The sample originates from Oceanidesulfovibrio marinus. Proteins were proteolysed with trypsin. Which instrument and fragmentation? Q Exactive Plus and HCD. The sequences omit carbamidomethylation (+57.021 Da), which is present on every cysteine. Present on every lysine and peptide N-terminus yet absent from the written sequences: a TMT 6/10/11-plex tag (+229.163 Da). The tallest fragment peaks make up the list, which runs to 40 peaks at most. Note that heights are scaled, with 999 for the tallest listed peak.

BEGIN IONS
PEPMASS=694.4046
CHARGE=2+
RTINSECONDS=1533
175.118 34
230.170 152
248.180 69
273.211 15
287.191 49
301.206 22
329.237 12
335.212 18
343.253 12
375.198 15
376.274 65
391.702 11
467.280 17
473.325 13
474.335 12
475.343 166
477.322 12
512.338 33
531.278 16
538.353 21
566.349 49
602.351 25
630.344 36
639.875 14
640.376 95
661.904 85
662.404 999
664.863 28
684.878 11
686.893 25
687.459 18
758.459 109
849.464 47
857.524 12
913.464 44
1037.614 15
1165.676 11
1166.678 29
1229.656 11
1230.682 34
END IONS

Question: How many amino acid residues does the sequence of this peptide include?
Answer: Residues: 9.

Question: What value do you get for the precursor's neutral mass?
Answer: The neutral mass is 1386.795 Da, from (m/z − 1.00728) × 2.

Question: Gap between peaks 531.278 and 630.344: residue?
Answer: They sit 99.066 apart, and that matches valine (V) (residue mass 99.068).

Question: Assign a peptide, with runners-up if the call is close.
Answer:
- GPM[Oxidation]VPADVK - 0.99

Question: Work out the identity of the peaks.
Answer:
intact tag	230.170
b1	287.191
y1	376.274
b3-CH4SO	467.280
y2	475.343
b3	531.278
b4-CH4SO	566.349
a4	602.351
b4	630.344
precursor-CH4SO++	662.404
y5	758.459
b7-CH4SO	849.464
y6	857.524
b7	913.464
y8-CH4SO	1037.614